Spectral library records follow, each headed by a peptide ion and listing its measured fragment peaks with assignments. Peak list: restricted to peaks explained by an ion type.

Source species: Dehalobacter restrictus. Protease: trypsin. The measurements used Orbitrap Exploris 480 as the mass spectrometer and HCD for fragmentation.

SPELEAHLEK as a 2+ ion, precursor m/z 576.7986
    110.071/999 (immonium H)
    129.102/818 (y1-18)
    130.086/388 (y1-17)
    147.113/705 (y1)
    157.097/932 (a2)
    185.092/711 (b2)
    199.108/251 (int(PE-28))
    215.139/198 (int(EL-28))
    227.103/389 (int(PE))
    243.134/120 (int(EL))
    258.145/352 (y2-18)
    276.155/339 (y2)
    296.124/179 (b3-18)
    314.135/654 (b3)
    338.146/204 (int(EAH))
    340.186/119 (int(PEL))
    389.240/235 (y3)
    451.229/308 (int(LEAH))
    526.297/306 (y4)
    533.282/671 (y9^2)
    597.336/465 (y5)
    708.366/114 (y6-18)
    726.378/765 (y6)
    764.362/119 (b7)
    839.462/847 (y7)
    950.494/236 (y8-18)
    968.504/802 (y8)
Est. probability: 0.99

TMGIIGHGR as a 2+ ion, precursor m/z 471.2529
    110.071/999 (immonium H)
    143.118/447 (int(GI-28))
    158.092/48 (y1-17)
    171.113/82 (int(GI))
    175.119/272 (y1)
    195.088/46 (int(GH))
    205.101/370 (a2)
    232.141/64 (y2)
    233.095/183 (b2)
    252.110/201 (int(GHG))
    290.117/274 (b3)
    355.209/45 (y7^2)
    369.199/169 (y3)
    426.221/343 (y4)
    539.305/536 (y5)
    652.389/77 (y6)
    692.384/48 (y7-17)
    709.409/817 (y7)
Est. probability: 0.99